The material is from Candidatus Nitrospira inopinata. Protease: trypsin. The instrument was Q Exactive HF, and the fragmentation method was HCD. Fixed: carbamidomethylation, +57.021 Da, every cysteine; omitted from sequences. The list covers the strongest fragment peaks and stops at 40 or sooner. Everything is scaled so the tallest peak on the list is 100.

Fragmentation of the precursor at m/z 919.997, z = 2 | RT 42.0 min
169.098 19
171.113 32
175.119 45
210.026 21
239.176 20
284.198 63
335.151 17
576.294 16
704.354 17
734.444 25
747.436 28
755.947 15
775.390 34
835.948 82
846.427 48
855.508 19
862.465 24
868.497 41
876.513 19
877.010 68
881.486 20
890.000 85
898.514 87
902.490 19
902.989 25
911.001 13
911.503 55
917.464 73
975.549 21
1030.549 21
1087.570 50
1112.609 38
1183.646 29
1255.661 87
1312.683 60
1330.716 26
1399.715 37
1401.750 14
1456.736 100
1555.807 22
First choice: VAIVGSGPAGLAAAQQLCR
Reliability: good
PTMs: only the fixed ones
Elemental formula: C78H135N25O24S
Calculated monoisotopic mass: 1837.9833 Da
Intensity explained: 49%
Bond coverage: 15 of 18
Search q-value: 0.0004
Labelled peaks:
169.098 19 int PA
171.113 32 b2
175.119 45 y1
210.026 21 unassigned
239.176 20 unassigned
284.198 63 b3
335.151 17 y2
576.294 16 y4
704.354 17 y5
734.444 25 unassigned
747.436 28 unassigned
755.947 15 unassigned
775.390 34 y6
835.948 82 unassigned
846.427 48 y7
855.508 19 unassigned
862.465 24 unassigned
868.497 41 unassigned
876.513 19 unassigned
877.010 68 unassigned
881.486 20 unassigned
890.000 85 unassigned
898.514 87 unassigned
902.490 19 unassigned
902.989 25 unassigned
911.001 13 parent-H2O++
911.503 55 unassigned
917.464 73 y8
975.549 21 unassigned
1030.549 21 y9
1087.570 50 y10
1112.609 38 unassigned
1183.646 29 unassigned
1255.661 87 y12
1312.683 60 y13
1330.716 26 unassigned
1399.715 37 y14
1401.750 14 unassigned
1456.736 100 y15
1555.807 22 y16